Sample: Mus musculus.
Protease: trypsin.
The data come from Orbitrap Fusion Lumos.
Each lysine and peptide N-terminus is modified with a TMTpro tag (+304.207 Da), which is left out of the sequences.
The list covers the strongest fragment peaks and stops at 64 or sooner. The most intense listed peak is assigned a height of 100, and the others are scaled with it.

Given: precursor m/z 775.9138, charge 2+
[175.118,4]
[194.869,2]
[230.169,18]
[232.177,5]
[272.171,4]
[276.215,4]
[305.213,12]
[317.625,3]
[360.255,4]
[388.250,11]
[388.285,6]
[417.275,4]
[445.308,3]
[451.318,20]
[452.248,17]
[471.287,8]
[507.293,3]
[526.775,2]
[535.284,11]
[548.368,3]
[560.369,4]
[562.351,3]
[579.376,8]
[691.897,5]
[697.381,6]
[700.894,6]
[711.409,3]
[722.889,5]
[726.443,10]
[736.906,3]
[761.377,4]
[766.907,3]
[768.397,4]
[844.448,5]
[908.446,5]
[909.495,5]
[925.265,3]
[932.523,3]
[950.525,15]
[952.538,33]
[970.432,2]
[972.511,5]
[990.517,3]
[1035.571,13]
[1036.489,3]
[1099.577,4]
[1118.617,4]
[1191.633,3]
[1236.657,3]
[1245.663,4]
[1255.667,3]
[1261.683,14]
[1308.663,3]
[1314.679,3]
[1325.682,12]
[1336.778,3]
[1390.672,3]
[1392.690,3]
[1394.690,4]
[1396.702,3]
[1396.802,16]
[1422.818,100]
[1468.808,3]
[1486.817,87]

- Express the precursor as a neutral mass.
  Result 1549.813 Da; calc: (m/z − 1.00728) × 2.

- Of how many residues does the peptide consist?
  Residues: 7.

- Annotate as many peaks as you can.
  whole tag 305.213, y1 451.318, b1 452.248, b2-CH4SO 535.284, y2-NH3 562.351, y2 579.376, y3 726.443, b4-CH4SO 761.377, prec-H2O++ 766.907, b5-CH4SO 908.446, y5 952.538, y6-CH4SO 1035.571, y6 1099.577

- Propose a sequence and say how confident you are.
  {"M[Oxidation]M[Oxidation]PEFQK": 0.99}